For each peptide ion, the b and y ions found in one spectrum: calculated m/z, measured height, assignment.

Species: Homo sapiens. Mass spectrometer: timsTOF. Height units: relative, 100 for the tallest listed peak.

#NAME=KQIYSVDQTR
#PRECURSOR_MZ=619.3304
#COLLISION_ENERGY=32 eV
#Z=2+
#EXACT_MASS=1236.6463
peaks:
257.161 = 66 b(2)
370.245 = 71 b(3)
404.225 = 43 y(3)
519.252 = 25 y(4)
533.308 = 29 b(4)
618.321 = 38 y(5)
620.340 = 100 b(5)
705.353 = 30 y(6)
834.436 = 27 b(7)
868.416 = 66 y(7)
962.494 = 33 b(8)
981.500 = 90 y(8)
1109.559 = 56 y(9)
//

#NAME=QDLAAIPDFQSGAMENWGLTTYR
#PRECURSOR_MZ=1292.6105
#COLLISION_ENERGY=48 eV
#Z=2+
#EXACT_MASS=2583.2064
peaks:
244.093 = 23 b(2)
357.177 = 37 b(3)
428.214 = 50 b(4)
439.230 = 58 y(3)
499.251 = 66 b(5)
540.278 = 18 y(4)
612.335 = 100 b(6)
653.362 = 30 y(5)
710.383 = 18 y(6)
896.462 = 24 y(7)
971.483 = 36 b(9)
1010.505 = 20 y(8)
1099.542 = 40 b(10)
1139.548 = 33 y(9)
1243.595 = 30 b(12)
1270.589 = 30 y(10)
1341.626 = 18 y(11)
1398.647 = 34 y(12)
1445.673 = 34 b(14)
1485.679 = 17 y(13)
//

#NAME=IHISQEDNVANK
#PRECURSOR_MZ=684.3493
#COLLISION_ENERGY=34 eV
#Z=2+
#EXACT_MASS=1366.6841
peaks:
251.150 = 64 b(2)
332.193 = 99 y(3)
364.234 = 50 b(3)
451.266 = 39 b(4)
545.304 = 53 y(5)
579.325 = 50 b(5)
660.331 = 47 y(6)
708.367 = 28 b(6)
789.374 = 39 y(7)
823.394 = 100 b(7)
917.432 = 38 y(8)
937.437 = 48 b(8)
1004.464 = 42 y(9)
1036.506 = 43 b(9)
1107.543 = 25 b(10)
1117.548 = 88 y(10)
1221.586 = 36 b(11)
//

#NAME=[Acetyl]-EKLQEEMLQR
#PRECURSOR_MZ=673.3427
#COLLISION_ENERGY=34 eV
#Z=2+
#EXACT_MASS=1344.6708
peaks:
300.155 = 77 b(2)
303.178 = 40 y(2)
413.239 = 51 b(3)
416.262 = 99 y(3)
541.298 = 25 b(4)
547.302 = 92 y(4)
670.341 = 79 b(5)
676.345 = 30 y(5)
799.383 = 28 b(6)
805.387 = 100 y(6)
930.424 = 20 b(7)
933.446 = 23 y(7)
1043.508 = 19 b(8)
1046.530 = 81 y(8)
//

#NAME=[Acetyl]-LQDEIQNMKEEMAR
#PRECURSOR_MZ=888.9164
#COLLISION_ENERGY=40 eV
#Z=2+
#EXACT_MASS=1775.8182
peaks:
246.156 = 37 y(2)
377.197 = 55 y(3)
399.187 = 40 b(3)
506.239 = 16 y(4)
528.230 = 54 b(4)
635.282 = 69 y(5)
641.314 = 75 b(5)
763.377 = 51 y(6)
769.373 = 44 b(6)
883.416 = 23 b(7)
894.417 = 32 y(7)
1008.460 = 42 y(8)
1014.456 = 17 b(8)
1136.519 = 100 y(9)
1142.551 = 38 b(9)
1249.603 = 20 y(10)
1271.594 = 21 b(10)
1378.645 = 29 y(11)
1493.672 = 15 y(12)
//

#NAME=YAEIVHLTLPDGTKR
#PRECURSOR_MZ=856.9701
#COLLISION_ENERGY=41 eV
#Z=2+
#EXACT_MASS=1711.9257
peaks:
461.283 = 34 y(4)
477.234 = 42 b(4)
673.363 = 41 y(6)
713.362 = 24 b(6)
826.446 = 43 b(7)
887.495 = 100 y(8)
//

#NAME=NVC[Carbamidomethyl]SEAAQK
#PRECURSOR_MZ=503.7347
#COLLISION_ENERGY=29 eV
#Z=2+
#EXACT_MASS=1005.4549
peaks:
275.171 = 12 y(2)
346.208 = 18 y(3)
374.149 = 14 b(3)
417.246 = 11 y(4)
546.288 = 13 y(5)
590.224 = 5 b(5)
633.320 = 10 y(6)
732.298 = 12 b(7)
793.351 = 100 y(7)
860.357 = 7 b(8)
//

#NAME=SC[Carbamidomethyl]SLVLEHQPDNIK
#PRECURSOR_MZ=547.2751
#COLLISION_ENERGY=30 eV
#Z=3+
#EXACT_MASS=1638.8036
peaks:
248.070 = 32 b(2)
260.197 = 33 y(2)
335.102 = 19 b(3)
374.240 = 22 y(3)
426.222 = 49 y(7)²⁺
448.186 = 22 b(4)
489.267 = 34 y(4)
490.743 = 65 y(8)²⁺
547.254 = 29 b(5)
547.285 = 62 y(9)²⁺
586.320 = 92 y(5)
596.820 = 80 y(10)²⁺
633.793 = 36 b(11)²⁺
653.362 = 37 y(11)²⁺
660.339 = 26 b(6)
696.878 = 100 y(12)²⁺
714.378 = 37 y(6)
747.356 = 46 b(13)²⁺
776.893 = 28 y(13)²⁺
851.437 = 28 y(7)
926.440 = 39 b(8)
980.480 = 43 y(8)
1093.564 = 43 y(9)
1192.632 = 29 y(10)
1380.621 = 12 b(12)
//